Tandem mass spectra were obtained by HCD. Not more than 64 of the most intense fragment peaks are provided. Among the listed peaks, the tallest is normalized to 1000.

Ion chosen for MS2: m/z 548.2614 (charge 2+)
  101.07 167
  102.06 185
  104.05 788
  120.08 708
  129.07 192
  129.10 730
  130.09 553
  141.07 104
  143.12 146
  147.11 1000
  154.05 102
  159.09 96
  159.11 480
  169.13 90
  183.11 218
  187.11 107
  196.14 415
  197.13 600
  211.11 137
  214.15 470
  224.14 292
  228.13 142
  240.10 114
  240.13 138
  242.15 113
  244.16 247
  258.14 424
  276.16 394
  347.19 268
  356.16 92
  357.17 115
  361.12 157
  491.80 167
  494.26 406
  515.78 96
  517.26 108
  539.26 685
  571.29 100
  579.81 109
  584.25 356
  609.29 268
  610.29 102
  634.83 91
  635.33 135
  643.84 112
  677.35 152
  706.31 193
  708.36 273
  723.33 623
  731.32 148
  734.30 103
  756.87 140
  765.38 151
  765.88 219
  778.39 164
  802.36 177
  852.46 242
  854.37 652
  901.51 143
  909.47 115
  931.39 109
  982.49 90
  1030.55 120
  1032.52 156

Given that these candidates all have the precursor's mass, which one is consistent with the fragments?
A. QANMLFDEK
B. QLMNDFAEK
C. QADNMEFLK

The peptide is QLMNDFAEK (B). b and y ions matched: 2 for A, 8 for B and 1 for C.

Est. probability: 99%
Assigned peaks:
ion	m/z
a1	101.07
imm(E)	102.06
imm(M)	104.05
imm(F)	120.08
y1-H2O	129.10
y1-NH3	130.09
y1	147.11
a2	214.15
b2-H2O	224.14
b2	242.15
y2-H2O	258.14
y2	276.16
y3	347.19
b3-NH3	356.16
internal MND	361.12
y4	494.26
prec-H2O 2+	539.26
b5-H2O	584.25
y5	609.29
y6-NH3	706.31
y6	723.33
b6-H2O	731.32
b7-H2O	802.36
y7	854.37
b8-H2O	931.39